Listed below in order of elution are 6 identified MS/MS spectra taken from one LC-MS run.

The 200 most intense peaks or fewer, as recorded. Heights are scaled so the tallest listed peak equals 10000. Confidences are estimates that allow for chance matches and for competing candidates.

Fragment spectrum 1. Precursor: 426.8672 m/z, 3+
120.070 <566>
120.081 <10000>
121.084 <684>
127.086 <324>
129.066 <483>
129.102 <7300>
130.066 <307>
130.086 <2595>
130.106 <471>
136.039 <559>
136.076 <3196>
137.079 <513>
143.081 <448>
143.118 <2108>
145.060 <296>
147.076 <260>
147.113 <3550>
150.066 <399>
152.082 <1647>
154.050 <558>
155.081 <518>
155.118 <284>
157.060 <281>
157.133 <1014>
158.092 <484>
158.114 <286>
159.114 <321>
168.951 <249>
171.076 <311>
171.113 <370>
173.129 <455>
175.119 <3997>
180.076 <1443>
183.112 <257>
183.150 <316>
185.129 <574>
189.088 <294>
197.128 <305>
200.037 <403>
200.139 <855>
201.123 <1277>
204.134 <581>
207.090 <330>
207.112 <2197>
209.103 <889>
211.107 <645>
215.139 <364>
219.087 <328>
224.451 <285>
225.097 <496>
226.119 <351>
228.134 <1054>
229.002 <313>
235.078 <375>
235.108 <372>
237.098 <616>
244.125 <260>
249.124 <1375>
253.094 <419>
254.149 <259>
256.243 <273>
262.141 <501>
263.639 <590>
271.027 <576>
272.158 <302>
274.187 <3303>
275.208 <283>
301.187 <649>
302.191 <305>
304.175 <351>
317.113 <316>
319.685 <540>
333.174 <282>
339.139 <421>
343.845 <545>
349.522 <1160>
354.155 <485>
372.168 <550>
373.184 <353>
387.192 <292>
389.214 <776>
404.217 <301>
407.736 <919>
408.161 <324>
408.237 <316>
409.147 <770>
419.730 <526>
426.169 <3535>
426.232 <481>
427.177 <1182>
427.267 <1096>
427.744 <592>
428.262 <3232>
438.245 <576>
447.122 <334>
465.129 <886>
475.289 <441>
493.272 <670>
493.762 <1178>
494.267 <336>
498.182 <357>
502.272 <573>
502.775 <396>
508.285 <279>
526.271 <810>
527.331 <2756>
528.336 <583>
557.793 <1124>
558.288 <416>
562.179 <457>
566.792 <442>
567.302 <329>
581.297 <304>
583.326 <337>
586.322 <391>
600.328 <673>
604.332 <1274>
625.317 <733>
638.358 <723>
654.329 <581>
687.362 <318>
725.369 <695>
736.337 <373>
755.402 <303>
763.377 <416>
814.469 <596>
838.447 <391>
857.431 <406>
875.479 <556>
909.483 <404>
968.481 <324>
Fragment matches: 147.113: y1, 275.208: y2, 475.289: y4, 604.332: y5, 814.469: y7, 407.736: y7++, 235.078: b2, 465.129: b4, 562.179: b5, 129.102: y1-H2O, 130.086: y1-NH3, 586.322: y5-H2O, 171.076: b2-CH4SO, 447.122: b4-H2O, 498.182: b5-CH4SO, 130.106: y1-H2O isotope, 408.237: y7++ isotope
What it could be:
* SM(+15.99)DDPLEEAKK (0.90)

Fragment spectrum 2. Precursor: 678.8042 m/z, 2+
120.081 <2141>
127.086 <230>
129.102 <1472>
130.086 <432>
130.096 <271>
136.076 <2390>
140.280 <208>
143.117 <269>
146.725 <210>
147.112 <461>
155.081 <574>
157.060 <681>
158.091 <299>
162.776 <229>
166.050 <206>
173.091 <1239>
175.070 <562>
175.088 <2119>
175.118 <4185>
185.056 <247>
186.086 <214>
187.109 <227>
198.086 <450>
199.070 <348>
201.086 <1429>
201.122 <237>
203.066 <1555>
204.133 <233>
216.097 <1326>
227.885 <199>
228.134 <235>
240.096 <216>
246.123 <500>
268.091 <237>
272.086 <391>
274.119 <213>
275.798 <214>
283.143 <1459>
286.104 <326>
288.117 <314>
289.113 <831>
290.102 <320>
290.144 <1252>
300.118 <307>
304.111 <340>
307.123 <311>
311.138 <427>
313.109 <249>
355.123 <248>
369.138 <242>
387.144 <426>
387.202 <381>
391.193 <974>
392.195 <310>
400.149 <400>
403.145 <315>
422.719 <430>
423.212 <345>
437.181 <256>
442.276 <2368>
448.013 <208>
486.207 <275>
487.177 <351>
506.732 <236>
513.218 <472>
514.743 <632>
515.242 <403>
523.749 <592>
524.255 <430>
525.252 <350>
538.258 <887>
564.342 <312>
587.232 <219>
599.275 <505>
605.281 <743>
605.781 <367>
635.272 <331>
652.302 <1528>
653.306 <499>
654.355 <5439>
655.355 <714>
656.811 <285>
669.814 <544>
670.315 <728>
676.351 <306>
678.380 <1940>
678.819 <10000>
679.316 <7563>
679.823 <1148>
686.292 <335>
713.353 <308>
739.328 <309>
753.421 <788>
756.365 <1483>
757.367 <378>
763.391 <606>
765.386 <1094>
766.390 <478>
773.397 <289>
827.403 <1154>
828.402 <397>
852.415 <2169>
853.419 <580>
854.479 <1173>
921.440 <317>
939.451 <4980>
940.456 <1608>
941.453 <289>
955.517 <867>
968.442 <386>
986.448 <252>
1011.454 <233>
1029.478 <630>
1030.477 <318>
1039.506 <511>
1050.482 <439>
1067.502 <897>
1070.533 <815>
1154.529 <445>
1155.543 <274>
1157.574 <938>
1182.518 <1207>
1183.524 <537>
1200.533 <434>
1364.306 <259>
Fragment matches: 175.118: y1, 391.193: y3, 538.258: y4, 652.302: y5, 765.386: y6, 852.415: y7, 939.451: y8, 1067.502: y9, 1154.529: y10, 203.066: b2, 290.102: b3, 158.091: y1-NH3, 635.272: y5-NH3, 921.440: y8-H2O, 1050.482: y9-NH3, 525.252: y9-H2O++, 185.056: b2-H2O, 272.086: b3-H2O, 400.149: b4-H2O, 487.177: b5-H2O, 175.070: a2, 120.081: Imm-F, 392.195: y3 isotope, 653.306: y5 isotope, 766.390: y6 isotope, 853.419: y7 isotope, 940.456: y8 isotope, 941.453: y8 2nd isotope
What it could be:
* SDSQSSLNFSER (0.99)
Further peaks fit a co-eluting peptide: AESDTTVPDAPVR, charge 2, m/z 679.34; its peaks: 201.086: b2, 288.117: b3, 403.145: b4, 442.276: y4, 654.355: y6, 753.421: y7, 955.517: y9, 1157.574: y11

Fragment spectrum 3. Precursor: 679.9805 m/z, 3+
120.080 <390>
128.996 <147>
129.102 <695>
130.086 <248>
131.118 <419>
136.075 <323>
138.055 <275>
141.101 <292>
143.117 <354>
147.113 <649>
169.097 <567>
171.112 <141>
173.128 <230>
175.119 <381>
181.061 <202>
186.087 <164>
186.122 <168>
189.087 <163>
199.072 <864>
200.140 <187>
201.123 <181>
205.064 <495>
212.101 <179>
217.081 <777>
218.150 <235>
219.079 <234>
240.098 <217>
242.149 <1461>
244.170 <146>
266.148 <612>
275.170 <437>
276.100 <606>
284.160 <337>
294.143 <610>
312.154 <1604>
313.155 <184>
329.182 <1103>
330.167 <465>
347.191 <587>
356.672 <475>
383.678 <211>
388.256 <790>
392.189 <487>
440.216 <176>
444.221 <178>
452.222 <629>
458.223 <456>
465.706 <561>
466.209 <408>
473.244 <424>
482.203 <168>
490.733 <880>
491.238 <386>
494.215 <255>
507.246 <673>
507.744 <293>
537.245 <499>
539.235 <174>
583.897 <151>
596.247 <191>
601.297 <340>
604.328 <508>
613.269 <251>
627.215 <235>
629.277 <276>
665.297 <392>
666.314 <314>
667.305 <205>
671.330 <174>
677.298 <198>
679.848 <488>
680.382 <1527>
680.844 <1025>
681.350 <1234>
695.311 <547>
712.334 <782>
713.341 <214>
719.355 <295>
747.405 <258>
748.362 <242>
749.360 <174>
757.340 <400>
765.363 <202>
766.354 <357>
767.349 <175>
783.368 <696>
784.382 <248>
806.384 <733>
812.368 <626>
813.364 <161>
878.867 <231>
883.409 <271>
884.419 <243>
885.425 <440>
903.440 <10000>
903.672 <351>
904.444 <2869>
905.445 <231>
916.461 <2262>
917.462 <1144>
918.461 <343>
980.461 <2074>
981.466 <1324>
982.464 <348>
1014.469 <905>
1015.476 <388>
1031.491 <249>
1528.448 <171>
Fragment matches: 175.119: y1, 212.101: y3++, 537.245: y5, 665.297: y6, 812.368: y7, 883.409: y8, 980.461: y9, 490.733: y9++, 613.269: b6, 712.334: b7, 783.368: b8, 473.244: y5-CH4SO, 916.461: y9-CH4SO, 240.098: b2-NH3, 482.203: b4-NH3, 596.247: b6-NH3, 695.311: b7-NH3, 765.363: b8-H2O, 766.354: b8-NH3, 120.080: Imm-F, 491.238: y9++ isotope, 713.341: b7 isotope, 884.419: y8 isotope, 917.462: y9-CH4SO isotope, 918.461: y9-CH4SO 2nd isotope, 981.466: y9 isotope, 982.464: y9 2nd isotope
What it could be:
* QQNQGGVAM(+15.99)GAPAFQGGM(+15.99)TR (0.99)

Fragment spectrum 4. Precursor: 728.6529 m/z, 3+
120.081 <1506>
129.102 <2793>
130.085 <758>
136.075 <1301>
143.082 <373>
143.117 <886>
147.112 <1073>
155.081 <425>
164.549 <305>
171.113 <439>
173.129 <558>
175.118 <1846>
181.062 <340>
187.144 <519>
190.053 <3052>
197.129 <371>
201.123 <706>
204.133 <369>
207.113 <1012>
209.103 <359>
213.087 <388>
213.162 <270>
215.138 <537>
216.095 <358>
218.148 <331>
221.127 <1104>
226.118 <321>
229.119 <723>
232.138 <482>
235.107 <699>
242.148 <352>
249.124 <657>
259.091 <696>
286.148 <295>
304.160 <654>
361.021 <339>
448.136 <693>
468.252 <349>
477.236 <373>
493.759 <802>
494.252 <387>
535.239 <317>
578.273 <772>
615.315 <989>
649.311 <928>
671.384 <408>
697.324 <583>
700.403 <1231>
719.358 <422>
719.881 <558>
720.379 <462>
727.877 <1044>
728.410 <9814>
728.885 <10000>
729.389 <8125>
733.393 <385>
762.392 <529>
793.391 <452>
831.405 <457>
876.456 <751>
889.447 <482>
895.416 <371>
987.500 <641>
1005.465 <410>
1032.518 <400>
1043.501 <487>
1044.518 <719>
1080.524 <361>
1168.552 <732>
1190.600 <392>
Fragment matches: 147.112: y1, 578.273: y5, 649.311: y6, 762.392: y7, 190.053: b1, 448.136: b3, 129.102: y1-H2O, 130.085: y1-NH3, 1005.465: y9-H2O
What it could be:
* (+42.01)-M(+15.99)EEITDGVNNM(+15.99)NLATDSQK (0.90)

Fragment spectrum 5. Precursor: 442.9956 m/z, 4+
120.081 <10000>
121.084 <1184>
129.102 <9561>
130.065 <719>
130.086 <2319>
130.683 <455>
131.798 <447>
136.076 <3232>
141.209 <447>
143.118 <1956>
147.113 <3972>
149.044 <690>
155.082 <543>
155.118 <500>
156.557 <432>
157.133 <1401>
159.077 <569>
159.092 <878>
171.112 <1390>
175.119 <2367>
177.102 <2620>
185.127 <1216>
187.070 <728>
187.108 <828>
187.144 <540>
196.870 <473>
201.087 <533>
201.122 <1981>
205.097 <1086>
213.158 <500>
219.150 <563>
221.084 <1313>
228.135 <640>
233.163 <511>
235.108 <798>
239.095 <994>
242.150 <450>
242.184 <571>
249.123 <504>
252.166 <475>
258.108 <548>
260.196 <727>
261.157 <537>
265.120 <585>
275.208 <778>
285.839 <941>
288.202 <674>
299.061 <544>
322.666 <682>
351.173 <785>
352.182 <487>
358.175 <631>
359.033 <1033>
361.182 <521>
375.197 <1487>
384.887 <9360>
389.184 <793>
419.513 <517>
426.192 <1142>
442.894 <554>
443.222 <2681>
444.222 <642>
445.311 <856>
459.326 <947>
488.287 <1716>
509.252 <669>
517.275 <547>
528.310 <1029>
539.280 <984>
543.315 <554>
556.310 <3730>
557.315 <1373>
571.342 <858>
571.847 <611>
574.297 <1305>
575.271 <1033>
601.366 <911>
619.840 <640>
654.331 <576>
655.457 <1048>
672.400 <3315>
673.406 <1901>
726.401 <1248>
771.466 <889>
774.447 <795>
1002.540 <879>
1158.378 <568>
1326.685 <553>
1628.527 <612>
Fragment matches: 147.113: y1, 275.208: y2, 459.326: y4, 774.447: y7, 1002.540: y9, 619.840: y11++, 726.401: y13++, 171.112: b2, 129.102: y1-H2O, 130.086: y1-NH3, 571.342: y5-NH3, 143.118: a2, 258.108: int. GEA, 120.081: Imm-F, 121.084: Imm-F isotope
What it could be:
* LGFVNHVVEEGEALKK (0.99)
Further peaks fit a co-eluting peptide: KAENIVALLNNK, charge 3, m/z 442.93; its peaks: 261.157: y2, 375.197: y3, 443.222: b4, 556.310: b5, 601.366: y5, 672.400: y6, 771.466: y7

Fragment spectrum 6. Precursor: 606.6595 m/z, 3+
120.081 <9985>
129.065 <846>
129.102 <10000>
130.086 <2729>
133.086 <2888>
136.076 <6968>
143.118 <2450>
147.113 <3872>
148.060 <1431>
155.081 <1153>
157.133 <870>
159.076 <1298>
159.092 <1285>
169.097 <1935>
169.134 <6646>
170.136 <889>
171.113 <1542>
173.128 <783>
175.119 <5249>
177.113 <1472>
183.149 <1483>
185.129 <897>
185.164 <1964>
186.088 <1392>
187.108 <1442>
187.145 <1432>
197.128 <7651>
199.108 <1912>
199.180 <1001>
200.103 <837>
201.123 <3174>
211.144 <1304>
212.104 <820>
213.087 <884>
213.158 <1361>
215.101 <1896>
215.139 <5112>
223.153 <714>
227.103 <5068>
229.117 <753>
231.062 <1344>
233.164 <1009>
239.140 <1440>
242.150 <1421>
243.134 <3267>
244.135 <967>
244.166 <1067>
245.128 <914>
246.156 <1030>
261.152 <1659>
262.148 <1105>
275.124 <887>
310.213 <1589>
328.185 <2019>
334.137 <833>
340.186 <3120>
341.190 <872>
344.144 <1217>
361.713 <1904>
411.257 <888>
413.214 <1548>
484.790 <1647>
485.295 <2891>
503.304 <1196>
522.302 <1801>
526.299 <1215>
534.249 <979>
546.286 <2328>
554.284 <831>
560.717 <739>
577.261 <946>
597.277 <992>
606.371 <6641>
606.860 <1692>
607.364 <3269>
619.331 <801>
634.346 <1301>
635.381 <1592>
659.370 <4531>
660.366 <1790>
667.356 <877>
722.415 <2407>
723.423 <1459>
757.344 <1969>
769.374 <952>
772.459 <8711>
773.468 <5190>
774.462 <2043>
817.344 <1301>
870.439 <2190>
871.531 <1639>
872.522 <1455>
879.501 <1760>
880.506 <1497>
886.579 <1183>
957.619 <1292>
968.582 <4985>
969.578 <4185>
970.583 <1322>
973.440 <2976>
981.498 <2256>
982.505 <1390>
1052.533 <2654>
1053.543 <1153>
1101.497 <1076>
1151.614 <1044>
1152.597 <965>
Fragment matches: 147.113: y1, 413.214: y3, 526.299: y4, 722.415: y6, 361.713: y6++, 981.498: y9, 1052.533: y10, 1151.614: y11, 215.101: b2, 328.185: b3, 554.284: b5, 667.356: b6, 129.102: y1-H2O, 130.086: y1-NH3, 187.108: a2, 723.423: y6 isotope, 982.505: y9 isotope, 1053.543: y10 isotope
What it could be:
* VDLPEIVASGDPVLHEK (0.90)
Further peaks fit a co-eluting peptide: LEPVIIELER, charge 2, m/z 605.86; its peaks: 175.119: y1, 243.134: b2, 340.186: b3, 546.286: y4, 659.370: y5, 772.459: y6

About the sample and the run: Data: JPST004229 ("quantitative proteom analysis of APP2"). Derived from Arabidopsis thaliana. Protease for the digest: trypsin. Recorded with HCD fragmentation (instrument: Orbitrap Exploris 480).